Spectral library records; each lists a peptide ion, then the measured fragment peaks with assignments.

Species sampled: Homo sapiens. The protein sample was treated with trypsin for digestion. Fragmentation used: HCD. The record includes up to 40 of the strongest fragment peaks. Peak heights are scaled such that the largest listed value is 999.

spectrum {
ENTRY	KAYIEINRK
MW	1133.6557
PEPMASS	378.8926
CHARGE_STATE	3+
          Peak m/z relative abundance         annotation
========================================================
             84.05                180         imm(E-H2O)
             84.08                999         imm(K-NH3)
             86.10                753           imm(L/I)
            102.06                214             imm(E)
            104.05                 50
            110.07                 96
            120.08                 52
            129.10                367            y_1-H2O
            130.09                 71            y_1-NH3
            136.08                229             imm(Y)
            147.11                110                y_1
            155.12                 44
            175.12                100
            183.11                 78            b_2-NH3
            187.15                 66
            207.11                143          int AY-CO
            215.14                 39
            216.14                 65
            235.11                 92             int AY
            249.16                 96
            265.67                 98              y_4²⁺
            289.16                 57
            303.22                 37                y_2
            346.18                 92            b_3-NH3
            363.20                 56                b_3
            371.70                 37
            373.22                153            p-NH3³⁺
            386.74                 68              y_6²⁺
            402.25                 58
            417.26                264                y_3
            459.26                 68            b_4-NH3
            468.27                 48              y_7²⁺
            476.29                 99                b_4
            503.79                116              y_8²⁺
            530.34                209                y_4
            531.29                 42
            588.30                 37            b_5-NH3
            641.37                 49            y_5-H2O
            659.38                199                y_5
            772.47                 85                y_6
}
Match confidence: almost certain

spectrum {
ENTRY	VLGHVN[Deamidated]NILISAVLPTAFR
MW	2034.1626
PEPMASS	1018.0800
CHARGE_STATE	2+
          Peak m/z relative abundance         annotation
========================================================
            120.08                689             imm(F)
            129.10                690
            130.09                207
            136.08                489
            147.11                204
            159.09                145
            169.13                177
            175.12                588                y_1
            183.15                202
            199.18                168
            226.12                132
            244.17                180
            251.15                187
            268.16                168
            285.13                130
            379.24                431                a_4
            389.18                145
            407.24                548                b_4
            506.31                379                b_5
            591.32                220                y_5
            621.33                150                b_6
            704.40                145                y_6
            777.40                123
            912.01                336             y_17²⁺
            961.56                675                b_9
            987.49                156
           1000.54                136
           1012.47                134
           1048.55                142
           1074.61                396               b_10
           1084.51                137
           1155.67                372
           1187.72                148               y_11
           1276.65                140
           1286.73                159
           1359.64                136
           1374.68                171
           1414.83                387               y_13
           1529.85                999               y_14
           1628.91                372               y_15
}
Match confidence: almost certain